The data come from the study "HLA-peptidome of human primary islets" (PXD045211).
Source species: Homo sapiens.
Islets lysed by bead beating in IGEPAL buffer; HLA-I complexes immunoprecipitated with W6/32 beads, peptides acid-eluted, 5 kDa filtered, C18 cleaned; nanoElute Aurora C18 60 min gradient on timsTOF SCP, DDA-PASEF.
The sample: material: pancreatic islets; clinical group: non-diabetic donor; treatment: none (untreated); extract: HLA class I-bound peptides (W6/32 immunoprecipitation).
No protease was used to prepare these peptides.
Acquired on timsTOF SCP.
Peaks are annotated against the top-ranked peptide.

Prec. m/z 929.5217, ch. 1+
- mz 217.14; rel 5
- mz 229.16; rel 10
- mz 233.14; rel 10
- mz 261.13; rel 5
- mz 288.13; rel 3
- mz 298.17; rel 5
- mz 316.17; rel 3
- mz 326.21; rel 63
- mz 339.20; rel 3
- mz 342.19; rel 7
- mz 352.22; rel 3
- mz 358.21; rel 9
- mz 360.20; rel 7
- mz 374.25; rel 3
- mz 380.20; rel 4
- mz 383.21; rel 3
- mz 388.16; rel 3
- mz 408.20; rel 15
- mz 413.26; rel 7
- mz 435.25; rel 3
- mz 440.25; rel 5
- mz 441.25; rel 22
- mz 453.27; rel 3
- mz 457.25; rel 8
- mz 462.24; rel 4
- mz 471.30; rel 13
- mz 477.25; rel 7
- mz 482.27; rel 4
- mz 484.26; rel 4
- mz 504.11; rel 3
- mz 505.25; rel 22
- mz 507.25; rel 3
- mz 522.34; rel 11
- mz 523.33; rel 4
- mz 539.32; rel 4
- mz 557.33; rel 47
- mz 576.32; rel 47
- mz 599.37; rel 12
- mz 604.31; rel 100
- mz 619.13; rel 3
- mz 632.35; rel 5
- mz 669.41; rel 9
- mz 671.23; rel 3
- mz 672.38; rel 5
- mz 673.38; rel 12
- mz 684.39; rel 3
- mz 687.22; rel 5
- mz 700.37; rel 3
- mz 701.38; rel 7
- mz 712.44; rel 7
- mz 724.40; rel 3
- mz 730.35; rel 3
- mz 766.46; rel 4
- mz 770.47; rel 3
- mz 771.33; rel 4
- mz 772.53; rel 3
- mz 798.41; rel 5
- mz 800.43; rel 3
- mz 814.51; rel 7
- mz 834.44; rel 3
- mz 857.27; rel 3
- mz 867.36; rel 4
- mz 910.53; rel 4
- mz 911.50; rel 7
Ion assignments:
229.16,y2 +PL
326.21,y3 +P
522.34,y5 +PV
669.41,y6 +F
766.46,y7 +P
261.13,b2 +YP
408.20,b3 +F
505.25,b4 +P
604.31,b5 +V
701.38,b6 +P
798.41,b7 +P
380.20,a3
477.25,a4
576.32,a5
673.38,a6
911.50,precursor-18
342.19,PFP internal
441.25,PFPV internal
Top candidate: YPFPVPPL (99%)
Mods: none; Formula: C49H68N8O10; Theoretical neutral mass: 928.5058 Da; Explained intensity: 59%; Organism: Homo sapiens; Neutral mass: 928.514 Da; Order taken from the database: none